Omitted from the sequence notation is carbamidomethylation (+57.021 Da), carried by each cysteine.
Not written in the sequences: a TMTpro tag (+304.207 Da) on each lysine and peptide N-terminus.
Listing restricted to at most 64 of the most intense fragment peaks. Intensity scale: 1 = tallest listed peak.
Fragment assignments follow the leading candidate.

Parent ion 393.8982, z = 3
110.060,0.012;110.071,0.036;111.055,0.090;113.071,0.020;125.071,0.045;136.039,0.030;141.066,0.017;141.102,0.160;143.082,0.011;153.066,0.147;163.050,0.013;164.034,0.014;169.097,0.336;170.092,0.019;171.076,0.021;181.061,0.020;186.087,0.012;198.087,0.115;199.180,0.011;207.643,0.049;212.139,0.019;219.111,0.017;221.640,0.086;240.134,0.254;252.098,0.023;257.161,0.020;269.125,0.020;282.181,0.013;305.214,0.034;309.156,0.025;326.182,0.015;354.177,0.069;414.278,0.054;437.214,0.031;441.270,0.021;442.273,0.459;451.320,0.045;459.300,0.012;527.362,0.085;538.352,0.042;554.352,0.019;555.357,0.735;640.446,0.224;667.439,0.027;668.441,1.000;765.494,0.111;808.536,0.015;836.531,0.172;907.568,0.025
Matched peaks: -
Sequence: unassigned
Neutral mass: 1178.673 Da

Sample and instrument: Species sampled: Rattus norvegicus. Sample details: material: hippocampus; time: aged (70 weeks old at start); tmt mix: ethanol gavage and water gavage rats; fraction: 8. Cleavage enzyme: trypsin. The instrument was Q Exactive HF.